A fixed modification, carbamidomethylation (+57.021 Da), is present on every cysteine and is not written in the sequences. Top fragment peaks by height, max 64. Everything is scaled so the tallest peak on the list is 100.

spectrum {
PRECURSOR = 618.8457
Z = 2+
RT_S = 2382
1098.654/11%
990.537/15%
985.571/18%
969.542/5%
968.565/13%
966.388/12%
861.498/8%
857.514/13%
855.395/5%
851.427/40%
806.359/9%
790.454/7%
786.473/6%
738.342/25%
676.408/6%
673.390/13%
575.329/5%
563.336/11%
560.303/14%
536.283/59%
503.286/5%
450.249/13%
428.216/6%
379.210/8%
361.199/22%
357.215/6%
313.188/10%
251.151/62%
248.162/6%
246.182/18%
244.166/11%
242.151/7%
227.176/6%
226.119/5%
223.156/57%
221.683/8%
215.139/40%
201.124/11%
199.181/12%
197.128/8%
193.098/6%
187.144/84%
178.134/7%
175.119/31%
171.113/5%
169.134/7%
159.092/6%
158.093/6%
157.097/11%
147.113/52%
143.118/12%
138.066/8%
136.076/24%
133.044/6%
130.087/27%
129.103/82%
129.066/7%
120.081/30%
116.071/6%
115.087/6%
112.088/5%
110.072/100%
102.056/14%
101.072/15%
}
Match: HLQAILGGAEVK as its M+1 isotope
Confidence: fairly high
Theoretical neutral mass: 1234.7034 Da; Intensity explained: 57%; Order not fixed by the main ion series: none
Ion assignments: Q immonium at 101.072 | E immonium at 102.056 | H immonium at 110.072 | int GA at 129.066 | y(1)-H2O at 129.103 | y(1)-NH3 at 130.087 | int LG-CO at 143.118 | y(1) at 147.113 | int LG at 171.113 | int IL-CO at 199.181 | a(2) at 223.156 | int IL at 227.176 | int LQ at 242.151 | y(2) at 246.182 | b(2) at 251.151 | int LQA at 313.188 | y(3)-H2O at 357.215 | b(3)-H2O at 361.199 | b(3) at 379.210 | b(4) at 450.249 | y(5) at 503.286 | y(6) at 560.303 | b(5) at 563.336 | y(7) at 673.390 | b(6) at 676.408 | y(8) at 786.473 | b(8) at 790.454 | y(9) at 857.514 | b(9) at 861.498 | y(10) at 985.571 | b(10) at 990.537 | y(11) at 1098.654

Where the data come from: The sample originates from Homo sapiens. The proteins were cleaved with trypsin. Fragmentation was carried out by HCD.